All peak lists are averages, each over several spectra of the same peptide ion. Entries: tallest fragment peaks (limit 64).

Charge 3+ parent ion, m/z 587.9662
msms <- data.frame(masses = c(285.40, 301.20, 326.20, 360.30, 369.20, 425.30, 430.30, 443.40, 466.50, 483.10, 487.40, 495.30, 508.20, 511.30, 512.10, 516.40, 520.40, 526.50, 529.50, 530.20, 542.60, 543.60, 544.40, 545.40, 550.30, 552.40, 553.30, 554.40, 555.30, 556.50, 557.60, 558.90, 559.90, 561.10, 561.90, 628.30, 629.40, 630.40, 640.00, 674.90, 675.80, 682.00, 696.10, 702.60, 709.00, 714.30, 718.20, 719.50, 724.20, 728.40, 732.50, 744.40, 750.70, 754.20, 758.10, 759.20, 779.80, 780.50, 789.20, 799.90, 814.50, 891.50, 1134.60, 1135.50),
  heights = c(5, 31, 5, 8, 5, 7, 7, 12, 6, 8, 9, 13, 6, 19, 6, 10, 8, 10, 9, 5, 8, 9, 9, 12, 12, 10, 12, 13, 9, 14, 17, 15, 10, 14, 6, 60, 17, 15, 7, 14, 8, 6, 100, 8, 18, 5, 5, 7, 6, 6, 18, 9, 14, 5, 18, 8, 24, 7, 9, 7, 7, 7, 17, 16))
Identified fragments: y3 = 301.20, y5 = 443.40, y7 = 628.30, b5 = 545.40, b9(2+) = 511.30, b10 = 1134.60, b13(2+) = 696.10, y5-H2O = 425.30, y6-H2O = 553.30, y6-NH3 = 554.40, b4-H2O = 430.30, b8-NH3 = 891.50, b10-H2O(2+) = 558.90, y7 13C = 629.40, b10 13C = 1135.50
Top candidate: YNGLPSM[+15.9949]EILGQAAPGK
How sure: high
Calculated mass: 1760.8767 Da; Backbone bonds with an ion: 6 of 16; Source protein: Multidrug efflux pump subunit AcrB (acrB, P31224); Organism: Escherichia coli; Stretches of unproven order: Y1-P5, S6-I9, G11-Q12, P15-K17

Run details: organism=Escherichia coli. Frag. method: CID. Fragment tolerance: 0.5 m/z.